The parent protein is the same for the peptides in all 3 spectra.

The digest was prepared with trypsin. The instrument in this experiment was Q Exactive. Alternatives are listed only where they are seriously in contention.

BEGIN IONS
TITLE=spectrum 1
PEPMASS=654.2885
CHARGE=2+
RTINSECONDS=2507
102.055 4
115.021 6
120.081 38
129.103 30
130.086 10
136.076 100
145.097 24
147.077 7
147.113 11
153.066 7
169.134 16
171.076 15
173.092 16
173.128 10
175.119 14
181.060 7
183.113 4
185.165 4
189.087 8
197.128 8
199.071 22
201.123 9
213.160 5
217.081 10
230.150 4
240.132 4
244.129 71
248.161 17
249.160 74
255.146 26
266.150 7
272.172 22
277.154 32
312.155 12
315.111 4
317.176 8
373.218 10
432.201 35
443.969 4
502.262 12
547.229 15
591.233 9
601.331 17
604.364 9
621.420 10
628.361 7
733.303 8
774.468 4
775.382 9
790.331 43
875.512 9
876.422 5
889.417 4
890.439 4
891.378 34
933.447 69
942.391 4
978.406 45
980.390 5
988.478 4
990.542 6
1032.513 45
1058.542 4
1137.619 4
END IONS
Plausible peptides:
#1 ESLSTGWDC[+57.0215]PR, probability 0.99
Annotated peaks:
ion	m/z
y1	175.119
y2	272.172
y3	432.201
y4	547.229
y5	733.303
y6	790.331
y7	891.378
y8	978.406
b2	217.081
y2-NH3	255.146
b2-H2O	199.071
b3-H2O	312.155
a1	102.055
a2	189.087

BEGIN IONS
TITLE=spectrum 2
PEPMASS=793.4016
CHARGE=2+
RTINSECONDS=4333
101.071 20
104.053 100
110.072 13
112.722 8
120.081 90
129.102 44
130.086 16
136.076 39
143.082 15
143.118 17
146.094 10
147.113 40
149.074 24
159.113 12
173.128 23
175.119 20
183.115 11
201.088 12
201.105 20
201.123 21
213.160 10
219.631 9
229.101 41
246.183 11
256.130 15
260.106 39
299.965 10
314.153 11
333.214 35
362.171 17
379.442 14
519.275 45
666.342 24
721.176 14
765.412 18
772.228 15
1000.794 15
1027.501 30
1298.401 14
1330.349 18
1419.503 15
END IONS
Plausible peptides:
#1 LSMQVFDVFGESVK, probability 0.99
Annotated peaks:
ion	m/z
y1	147.113
y2	246.183
y3	333.214
y5	519.275
y6	666.342
y7	765.412
y9	1027.501
b2	201.123
y1-H2O	129.102
y1-NH3	130.086
b2-H2O	183.115
b3-H2O	314.153
a2	173.128
int(MQ)	260.106
int(VFD)	362.171
Imm-Q	101.071
Imm-M	104.053
Imm-F	120.081

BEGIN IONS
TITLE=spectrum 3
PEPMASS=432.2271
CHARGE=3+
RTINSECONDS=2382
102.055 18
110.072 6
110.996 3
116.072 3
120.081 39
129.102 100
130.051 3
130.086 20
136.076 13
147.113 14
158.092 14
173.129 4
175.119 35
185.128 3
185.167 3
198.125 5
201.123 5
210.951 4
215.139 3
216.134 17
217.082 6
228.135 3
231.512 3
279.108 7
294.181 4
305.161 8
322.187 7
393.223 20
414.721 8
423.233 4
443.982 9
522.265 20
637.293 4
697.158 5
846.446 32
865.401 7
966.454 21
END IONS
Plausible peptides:
#1 ISKTDLDEAFR, probability 0.99
Annotated peaks:
ion	m/z
y1	175.119
y2	322.187
y3	393.223
y4	522.265
y5	637.293
y7	865.401
y8	966.454
b2	201.123
y1-NH3	158.092
y2-NH3	305.161
a2	173.129
Imm-E	102.055
Imm-F	120.081

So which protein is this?
DEAD/DEAH box helicase (FUT82_12490, A0AAE6M970, Treponema phagedenis).

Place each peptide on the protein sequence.
ISKTDLDEAFR (300-310), ESLSTGWDCPR (363-373), LSMQVFDVFGESVK (640-653).

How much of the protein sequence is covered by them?
Together they cover 36 out of 938 residues (4%).